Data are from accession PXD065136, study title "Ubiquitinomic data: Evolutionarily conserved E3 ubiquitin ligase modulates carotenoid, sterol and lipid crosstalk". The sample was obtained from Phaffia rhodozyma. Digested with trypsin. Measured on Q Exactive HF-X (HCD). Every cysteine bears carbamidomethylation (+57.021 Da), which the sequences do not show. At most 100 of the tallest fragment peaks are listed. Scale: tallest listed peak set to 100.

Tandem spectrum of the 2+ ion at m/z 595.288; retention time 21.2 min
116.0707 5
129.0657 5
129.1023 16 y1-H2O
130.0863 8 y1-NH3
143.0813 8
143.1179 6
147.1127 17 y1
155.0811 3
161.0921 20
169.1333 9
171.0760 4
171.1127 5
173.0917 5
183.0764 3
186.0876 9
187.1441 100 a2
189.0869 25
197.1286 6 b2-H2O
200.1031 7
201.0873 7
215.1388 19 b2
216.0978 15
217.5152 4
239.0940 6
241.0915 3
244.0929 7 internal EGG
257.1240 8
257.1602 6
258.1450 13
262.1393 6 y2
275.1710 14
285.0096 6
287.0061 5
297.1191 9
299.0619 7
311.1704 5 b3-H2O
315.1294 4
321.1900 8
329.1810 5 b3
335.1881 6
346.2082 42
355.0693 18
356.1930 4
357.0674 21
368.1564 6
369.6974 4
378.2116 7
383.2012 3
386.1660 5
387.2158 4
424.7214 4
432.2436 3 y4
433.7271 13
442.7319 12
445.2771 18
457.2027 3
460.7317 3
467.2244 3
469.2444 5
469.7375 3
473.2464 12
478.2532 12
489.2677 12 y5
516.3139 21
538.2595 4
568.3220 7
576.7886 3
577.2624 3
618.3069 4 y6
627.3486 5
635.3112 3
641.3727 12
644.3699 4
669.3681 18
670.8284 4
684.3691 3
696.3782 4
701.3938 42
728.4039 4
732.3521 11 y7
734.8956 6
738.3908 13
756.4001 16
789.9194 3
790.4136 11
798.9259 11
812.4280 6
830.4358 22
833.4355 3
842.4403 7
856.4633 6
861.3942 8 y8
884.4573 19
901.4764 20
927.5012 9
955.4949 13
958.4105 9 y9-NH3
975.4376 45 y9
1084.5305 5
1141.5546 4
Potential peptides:
1) TINENEGGIDK (near certain, 99%)
Modifications: none | Elemental formula: C48H80N14O21 | Calculated monoisotopic mass: 1188.5622 Da | Share of listed intensity explained: 27% | Taxon: Phaffia rhodozyma | Observed mass: 1188.561 Da | Residues whose order the peaks leave open: T1-I2, G8-I9
Looks chimeric with: TSQRPVSQAEGQAVAQK/3 at m/z 595.65, with b2 189.0869, y2 275.1710, y3 346.2082, y4 445.2771, b4 473.2464, y5 516.3139, y6 644.3699, b6 669.3681, y7 701.3938, b7 756.4001, y8 830.4358, b8 884.4573, y9 901.4764, b9 955.4949, b10 1084.5305, b11 1141.5546